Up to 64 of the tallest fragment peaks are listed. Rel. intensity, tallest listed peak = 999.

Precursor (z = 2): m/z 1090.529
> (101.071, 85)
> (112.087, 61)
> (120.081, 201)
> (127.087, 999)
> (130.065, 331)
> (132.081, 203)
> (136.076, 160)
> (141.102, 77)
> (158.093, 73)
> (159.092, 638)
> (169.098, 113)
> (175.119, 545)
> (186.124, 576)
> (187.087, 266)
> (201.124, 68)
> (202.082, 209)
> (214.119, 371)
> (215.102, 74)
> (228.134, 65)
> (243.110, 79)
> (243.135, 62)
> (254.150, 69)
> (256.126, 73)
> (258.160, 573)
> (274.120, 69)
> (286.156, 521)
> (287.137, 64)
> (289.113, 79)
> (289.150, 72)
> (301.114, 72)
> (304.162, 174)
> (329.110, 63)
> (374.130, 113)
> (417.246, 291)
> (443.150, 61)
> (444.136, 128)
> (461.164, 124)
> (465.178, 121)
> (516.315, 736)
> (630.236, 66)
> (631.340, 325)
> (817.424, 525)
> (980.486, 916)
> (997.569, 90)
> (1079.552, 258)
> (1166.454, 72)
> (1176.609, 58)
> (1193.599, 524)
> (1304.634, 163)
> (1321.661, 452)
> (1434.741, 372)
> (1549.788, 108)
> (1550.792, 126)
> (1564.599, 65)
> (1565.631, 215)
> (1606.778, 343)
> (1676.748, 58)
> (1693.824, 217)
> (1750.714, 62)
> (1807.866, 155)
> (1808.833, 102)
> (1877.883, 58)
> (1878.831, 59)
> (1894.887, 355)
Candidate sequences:
1. VWSNSGDLQNVYWDVLER (99%)
PTMs: none
Elemental formula: C98H142N26O31
Share of listed intensity explained: 72%
Backbone bonds with an ion: 15 of 17
Order taken from the database: V1-W2, G6-D7
Explained peaks: 101.071 (imm Q) | 112.087 (imm R-NH3) | 136.076 (imm Y) | 158.093 (y1-NH3) | 159.092 (imm W) | 175.119 (y1) | 186.124 (internal-NV-CO) | 202.082 (internal-SN) | 214.119 (internal-NV) | 215.102 (internal-DV) | 243.110 (internal-QN) | 243.135 (internal-LE) | 258.160 (a2) | 274.120 (internal-WS) | 286.156 (b2) | 287.137 (y2-NH3) | 289.113 (internal-SNS) | 304.162 (y2) | 374.130 (internal-NSGD) | 417.246 (y3) | 465.178 (internal-YWD) | 516.315 (y4) | 631.340 (y5) | 817.424 (y6) | 980.486 (y7) | 1079.552 (y8) | 1193.599 (y9) | 1304.634 (y10-NH3) | 1321.661 (y10) | 1434.741 (y11) | 1606.778 (y13) | 1693.824 (y14) | 1807.866 (y15) | 1877.883 (y16-NH3) | 1894.887 (y16)

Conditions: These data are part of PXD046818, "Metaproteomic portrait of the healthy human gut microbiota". Fecal samples from existing datasets; LC-MS/MS data-dependent label-free acquisition on Orbitrap instruments, no subcellular or offline peptide fractionation; preparation per original studies. The sample: organism: human gut metagenome; material: feces; clinical group: healthy. Proteolytic enzyme: trypsin. Fragmentation by HCD; spectra measured on orbitrap.